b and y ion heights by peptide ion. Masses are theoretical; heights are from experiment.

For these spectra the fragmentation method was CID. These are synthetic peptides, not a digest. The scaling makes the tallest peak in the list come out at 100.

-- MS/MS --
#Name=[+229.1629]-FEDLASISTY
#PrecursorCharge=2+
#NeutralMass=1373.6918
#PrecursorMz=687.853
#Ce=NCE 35
m/e|height|annotation
283.129|11|y2
370.161|30|y3
483.245|7|y4
506.281|4|b2
570.277|11|y5
641.314|4|y6
734.392|4|b4
805.429|22|b5
892.461|15|b6
1005.545|100|b7
1092.578|22|b8

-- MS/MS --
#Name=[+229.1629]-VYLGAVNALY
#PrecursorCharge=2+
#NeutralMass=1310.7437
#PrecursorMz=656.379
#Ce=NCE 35
m/e|height|annotation
295.165|25|y2
480.245|25|y4
733.445|25|b5
832.513|50|b6
1017.593|100|b8

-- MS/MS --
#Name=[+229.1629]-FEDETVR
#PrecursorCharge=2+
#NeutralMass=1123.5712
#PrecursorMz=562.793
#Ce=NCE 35
m/e|height|annotation
175.119|10|y1
274.187|3|y2
375.235|21|y3
377.239|7|b1
504.278|97|y4
506.281|20|b2
619.305|13|y5
621.308|100|b3
748.347|6|y6
750.351|29|b4
851.398|19|b5
950.467|21|b6

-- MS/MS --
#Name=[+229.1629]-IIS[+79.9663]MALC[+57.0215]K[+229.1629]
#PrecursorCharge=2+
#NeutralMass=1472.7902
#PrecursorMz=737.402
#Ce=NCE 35
m/e|height|annotation
343.254|29|b1
360.717|3|y4++
376.276|43|y1
456.338|19|b2
509.737|6|y6++
536.306|22|y2
566.279|5|y7++
623.337|5|b3
649.390|23|y3
720.428|100|y4
754.377|1|b4
825.414|11|b5
851.468|25|y5
938.498|9|b6
1018.466|6|y6
1098.529|14|b7
1131.550|10|y7

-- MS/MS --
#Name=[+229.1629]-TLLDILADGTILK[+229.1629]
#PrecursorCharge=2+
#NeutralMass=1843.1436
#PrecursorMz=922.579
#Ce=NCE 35
m/e|height|annotation
331.218|8|b1
376.276|63|y1
444.302|12|b2
473.792|69|y7++
489.360|36|y2
530.334|10|y8++
557.386|24|b3
586.876|7|y9++
602.444|7|y3
644.390|12|y10++
672.413|83|b4
700.932|10|y11++
703.492|12|y4
757.474|25|y12++
760.513|100|y5
785.497|39|b5
875.540|51|y6
898.581|76|b6
946.577|36|y7
969.618|39|b7
1059.661|27|y8
1084.645|64|b8
1141.667|8|b9
1172.745|44|y9
1242.714|7|b10
1287.772|7|y10
1400.856|8|y11
1468.882|31|b12
1513.940|2|y12

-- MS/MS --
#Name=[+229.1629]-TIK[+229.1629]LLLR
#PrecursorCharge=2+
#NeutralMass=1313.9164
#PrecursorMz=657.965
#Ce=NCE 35
m/e|height|annotation
288.203|5|y2
331.218|13|b1
401.287|14|y3
436.318|3|y5++
444.302|14|b2
457.826|26|b4++
492.860|12|y6++
514.371|100|y4
570.910|76|b6++
801.560|15|b3
871.629|21|y5
914.644|15|b4
984.713|22|y6
1027.728|32|b5
1140.812|70|b6

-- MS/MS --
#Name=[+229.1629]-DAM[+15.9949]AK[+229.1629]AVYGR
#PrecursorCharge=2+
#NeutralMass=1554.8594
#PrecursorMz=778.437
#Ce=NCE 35
m/e|height|annotation
345.197|11|b1
395.204|4|y3
416.234|3|b2
494.272|3|y4
497.306|2|y7++
563.270|2|b3
565.309|4|y5
570.823|2|y8++
581.339|3|b7++
606.342|100|y9++
634.307|1|b4
662.870|1|b8++
691.381|5|b9++
922.567|3|y6
991.565|2|b5
993.604|5|y7
1062.602|2|b6
1140.640|1|y8
1161.670|3|b7
1211.677|5|y9
1324.734|1|b8
1381.755|4|b9

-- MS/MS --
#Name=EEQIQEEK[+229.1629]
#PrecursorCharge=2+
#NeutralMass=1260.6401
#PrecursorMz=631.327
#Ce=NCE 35
m/e|height|annotation
259.092|2|b2
376.276|72|y1
381.713|5|y4++
387.151|20|b3
438.255|7|y5++
500.235|27|b4
502.285|27|y6++
505.318|72|y2
566.806|14|y7++
634.361|2|y3
757.336|20|b6
762.419|100|y4
875.504|25|y5
886.379|12|b7
1003.562|2|y6

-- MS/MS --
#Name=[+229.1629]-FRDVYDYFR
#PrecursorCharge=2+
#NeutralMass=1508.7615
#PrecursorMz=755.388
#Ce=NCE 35
m/e|height|annotation
322.187|1|y2
377.239|3|b1
485.251|89|y3
513.266|19|b6++
533.340|6|b2
567.272|1|y8++
594.798|5|b7++
600.278|3|y4
648.367|19|b3
668.332|9|b8++
862.409|23|y6
910.498|5|b5
977.436|13|y7
1025.525|100|b6
1133.537|1|y8
1188.589|3|b7
1335.657|10|b8

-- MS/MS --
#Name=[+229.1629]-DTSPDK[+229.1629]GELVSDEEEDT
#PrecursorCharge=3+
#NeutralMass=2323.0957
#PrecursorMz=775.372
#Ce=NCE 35
m/e|height|annotation
345.197|2|b1
446.245|4|b2
493.178|3|y4
533.277|9|b3
551.811|11|b6++
580.322|2|b7++
622.220|4|y5
630.330|1|b4
644.843|15|b8++
701.385|32|b9++
737.247|8|y6
745.357|10|b5
750.919|100|b10++
790.380|5|y12++
794.435|8|b11++
824.279|27|y7
851.949|10|b12++
896.420|16|y14++
916.470|11|b13++
923.348|4|y8
939.936|9|y15++
980.991|16|b14++
990.460|2|y16++
1036.432|5|y9
1045.512|49|b15++
1103.026|8|b16++
1222.496|2|y11

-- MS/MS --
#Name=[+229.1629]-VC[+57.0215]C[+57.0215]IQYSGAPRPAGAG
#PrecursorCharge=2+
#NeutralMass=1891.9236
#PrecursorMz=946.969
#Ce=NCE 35
m/e|height|annotation
329.239|20|b1
372.188|10|y5
489.269|15|b2
528.289|3|y6
566.281|1|y12++
625.342|51|y7
649.300|32|b3
696.379|13|y8
702.838|6|y14++
753.400|34|y9
761.379|63|b11++
762.384|35|b4
782.853|4|y15++
809.905|7|b12++
840.432|55|y10
845.424|11|b13++
873.935|35|b14++
890.443|61|b5
909.453|35|b15++
1003.496|51|y11
1053.506|32|b6
1131.554|49|y12
1140.538|23|b7
1197.559|25|b8
1244.638|24|y13
1268.596|83|b9
1365.649|3|b10
1404.669|34|y14
1521.750|6|b11
1564.699|100|y15

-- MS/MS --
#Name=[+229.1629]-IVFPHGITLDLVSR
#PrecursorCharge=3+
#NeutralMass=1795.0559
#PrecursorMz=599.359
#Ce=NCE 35
m/e|height|annotation
262.151|2|y2
343.254|7|b1
361.219|3|y3
412.255|49|b5++
440.766|100|b6++
442.323|12|b2
474.303|28|y4
497.308|44|b7++
547.832|19|b8++
555.817|3|y10++
589.330|87|y5
661.887|28|b10++
677.878|1|y12++
686.444|12|b4
702.414|23|y6
718.429|6|b11++
727.412|1|y13++
767.963|3|b12++
803.462|62|y7
811.479|3|b13++
823.503|4|b5
880.524|1|b6
916.546|17|y8
973.568|62|y9
1110.627|4|y10